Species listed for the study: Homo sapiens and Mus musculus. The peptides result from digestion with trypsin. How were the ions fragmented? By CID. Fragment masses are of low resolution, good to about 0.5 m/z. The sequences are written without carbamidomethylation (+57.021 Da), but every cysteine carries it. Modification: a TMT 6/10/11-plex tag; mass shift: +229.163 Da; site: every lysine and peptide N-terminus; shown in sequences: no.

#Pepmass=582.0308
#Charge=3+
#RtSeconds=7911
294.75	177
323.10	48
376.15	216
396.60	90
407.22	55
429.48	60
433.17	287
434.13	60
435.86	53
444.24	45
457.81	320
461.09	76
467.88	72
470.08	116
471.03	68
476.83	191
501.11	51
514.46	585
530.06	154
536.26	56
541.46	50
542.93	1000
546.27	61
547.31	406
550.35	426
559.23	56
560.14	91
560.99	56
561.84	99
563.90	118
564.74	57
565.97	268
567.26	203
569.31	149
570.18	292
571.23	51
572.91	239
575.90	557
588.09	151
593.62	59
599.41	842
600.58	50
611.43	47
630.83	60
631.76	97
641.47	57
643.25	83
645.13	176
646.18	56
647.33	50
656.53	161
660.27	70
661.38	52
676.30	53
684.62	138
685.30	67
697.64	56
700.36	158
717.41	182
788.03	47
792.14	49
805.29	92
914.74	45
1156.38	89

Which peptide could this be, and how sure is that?
VTSQVLGLGINGK
P(correct): 0.99
Other possibilities: none

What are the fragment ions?
376.15: y_1 | 433.17: y_2 | 434.13: y_2 isotope | 444.24: y_7(2+) | 457.81: b_7(2+) | 514.46: b_8(2+) | 542.93: b_9(2+) | 547.31: y_3 | 550.35: y_9(2+) | 575.90: precursor-H2O(3+) | 599.41: b_10(2+) | 643.25: y_4-NH3 | 645.13: b_4 | 646.18: b_4 isotope | 656.53: b_11(2+) | 660.27: y_4 | 684.62: b_12(2+) | 700.36: y_5-NH3 | 717.41: y_5

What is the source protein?
MAP kinase-activated protein kinase 2 (MAPKAPK2, P49137, Homo sapiens), residues 65 to 77; number of other genes with the same peptide: 1.

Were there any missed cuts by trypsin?
None present.

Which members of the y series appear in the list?
y1, y2, y3, y4, y5, y7 and y9.

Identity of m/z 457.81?
m/z 457.81 represents b_7(2+), namely the first 7 residues (VTSQVLG), charge 2+.